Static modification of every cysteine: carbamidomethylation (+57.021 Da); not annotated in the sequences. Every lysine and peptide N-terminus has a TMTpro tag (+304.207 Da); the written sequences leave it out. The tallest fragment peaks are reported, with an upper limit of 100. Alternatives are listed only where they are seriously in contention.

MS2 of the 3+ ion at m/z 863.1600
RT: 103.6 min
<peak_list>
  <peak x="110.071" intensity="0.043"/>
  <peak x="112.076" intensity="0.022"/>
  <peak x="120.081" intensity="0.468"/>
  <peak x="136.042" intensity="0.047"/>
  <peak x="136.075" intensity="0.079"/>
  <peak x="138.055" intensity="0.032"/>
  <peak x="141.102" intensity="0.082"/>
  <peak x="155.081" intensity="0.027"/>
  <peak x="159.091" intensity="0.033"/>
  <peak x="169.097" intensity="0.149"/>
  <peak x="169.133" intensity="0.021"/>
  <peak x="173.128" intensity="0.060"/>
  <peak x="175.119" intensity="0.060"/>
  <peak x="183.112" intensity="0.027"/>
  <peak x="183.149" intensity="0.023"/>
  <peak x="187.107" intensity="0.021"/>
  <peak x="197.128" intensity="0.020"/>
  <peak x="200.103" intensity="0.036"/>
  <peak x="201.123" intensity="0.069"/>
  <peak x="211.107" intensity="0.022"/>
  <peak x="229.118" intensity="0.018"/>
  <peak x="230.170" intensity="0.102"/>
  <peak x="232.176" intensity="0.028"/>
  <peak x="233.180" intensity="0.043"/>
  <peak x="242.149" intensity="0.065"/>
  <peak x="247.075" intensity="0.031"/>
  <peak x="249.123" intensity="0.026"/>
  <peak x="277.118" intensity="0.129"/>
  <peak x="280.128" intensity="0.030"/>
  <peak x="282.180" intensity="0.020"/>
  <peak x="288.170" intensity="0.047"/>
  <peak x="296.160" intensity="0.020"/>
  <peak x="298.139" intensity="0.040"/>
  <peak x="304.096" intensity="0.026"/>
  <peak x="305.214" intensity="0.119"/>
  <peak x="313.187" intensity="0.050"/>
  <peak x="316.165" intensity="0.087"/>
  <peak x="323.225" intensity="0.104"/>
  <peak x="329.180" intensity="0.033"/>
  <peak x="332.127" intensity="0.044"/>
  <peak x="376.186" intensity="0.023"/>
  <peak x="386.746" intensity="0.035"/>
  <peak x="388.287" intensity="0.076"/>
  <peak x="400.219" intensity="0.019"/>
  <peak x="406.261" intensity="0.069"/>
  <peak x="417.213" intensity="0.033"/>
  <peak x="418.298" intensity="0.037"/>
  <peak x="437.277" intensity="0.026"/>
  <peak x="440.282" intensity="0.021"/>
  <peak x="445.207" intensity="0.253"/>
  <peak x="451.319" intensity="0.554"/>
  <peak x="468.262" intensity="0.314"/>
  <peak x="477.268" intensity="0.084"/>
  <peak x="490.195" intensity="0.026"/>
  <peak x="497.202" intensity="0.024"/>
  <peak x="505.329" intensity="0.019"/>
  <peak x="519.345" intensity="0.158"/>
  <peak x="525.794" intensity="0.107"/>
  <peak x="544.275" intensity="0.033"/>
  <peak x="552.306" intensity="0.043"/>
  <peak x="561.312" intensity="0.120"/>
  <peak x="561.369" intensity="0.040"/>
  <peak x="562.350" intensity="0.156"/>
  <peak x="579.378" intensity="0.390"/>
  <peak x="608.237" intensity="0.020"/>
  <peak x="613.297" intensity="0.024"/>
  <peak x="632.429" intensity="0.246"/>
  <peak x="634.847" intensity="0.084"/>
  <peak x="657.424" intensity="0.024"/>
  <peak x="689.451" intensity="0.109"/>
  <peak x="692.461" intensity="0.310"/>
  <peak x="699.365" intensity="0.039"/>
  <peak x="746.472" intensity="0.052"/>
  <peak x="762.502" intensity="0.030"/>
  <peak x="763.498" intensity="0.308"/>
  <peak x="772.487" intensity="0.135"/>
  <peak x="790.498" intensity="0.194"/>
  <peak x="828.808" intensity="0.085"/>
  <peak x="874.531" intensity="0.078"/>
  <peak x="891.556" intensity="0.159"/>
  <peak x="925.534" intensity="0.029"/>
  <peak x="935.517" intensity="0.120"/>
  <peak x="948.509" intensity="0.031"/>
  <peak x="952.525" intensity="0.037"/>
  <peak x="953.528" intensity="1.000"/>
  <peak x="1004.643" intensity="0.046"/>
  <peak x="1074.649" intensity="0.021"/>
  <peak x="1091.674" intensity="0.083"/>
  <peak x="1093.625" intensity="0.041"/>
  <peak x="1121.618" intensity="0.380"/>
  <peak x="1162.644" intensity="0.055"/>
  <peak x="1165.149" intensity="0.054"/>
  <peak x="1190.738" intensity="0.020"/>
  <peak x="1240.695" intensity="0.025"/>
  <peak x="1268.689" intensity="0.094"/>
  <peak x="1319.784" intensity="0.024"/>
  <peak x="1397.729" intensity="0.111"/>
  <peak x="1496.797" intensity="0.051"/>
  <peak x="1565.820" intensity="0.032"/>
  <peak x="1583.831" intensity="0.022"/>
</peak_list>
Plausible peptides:
#1 TILGTM[+31.9898]PAFEVSLQALQK [probable, 90%]
Modified residues: dioxidation on M6
Chemical formula: C104[13C]14H197N23[15N]4O34S
Monoisotopic mass: 2586.4588 Da
Error: -0.2 ppm
Matched intensity: 75%
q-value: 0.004
Protein match: Apolipoprotein B-100 (APOB, P04114)
Protein positions: 2592-2609
Organism: Homo sapiens
Neutral mass: 2586.458 Da
Stretches of unproven order: P7-A8
Peak labels: {"451.319": "y1", "579.378": "y2", "692.461": "y3", "763.498": "y4", "891.556": "y5", "1004.643": "y6", "1091.674": "y7", "1190.738": "y8", "1319.784": "y9", "406.261": "b1", "519.345": "b2", "632.429": "b3", "689.451": "b4", "790.498": "b5", "953.528": "b6", "1121.618": "b8", "1268.689": "b9", "1397.729": "b10", "1496.797": "b11", "1583.831": "b12", "561.369": "y2-H2O", "562.350": "y2-NH3", "746.472": "y4-NH3", "874.531": "y5-NH3", "1074.649": "y7-NH3", "772.487": "b5-H2O", "935.517": "b6-H2O", "1565.820": "b12-H2O", "762.502": "a5", "925.534": "a6", "1093.625": "a8", "1240.695": "a9", "141.102": "int PA-CO", "169.097": "int PA", "173.128": "int SL-CO", "183.112": "int SL-H2O", "187.107": "int VS", "200.103": "int QA", "201.123": "int SL", "211.107": "int EV-H2O", "229.118": "int EV", "242.149": "int LQ", "249.123": "int FE-CO", "277.118": "int FE", "313.187": "int LQA", "316.165": "int PAF", "329.180": "int SLQ", "332.127": "int M[+31.9898]PA", "376.186": "int FEV", "400.219": "int SLQA", "445.207": "int PAFE", "544.275": "int PAFEV", "120.081": "imm(F)", "305.214": "tag ion"}

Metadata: The sample comes from Homo sapiens. Proteins were cut into peptides with trypsin. The measurements used Orbitrap Exploris 480 as the mass spectrometer and HCD for fragmentation.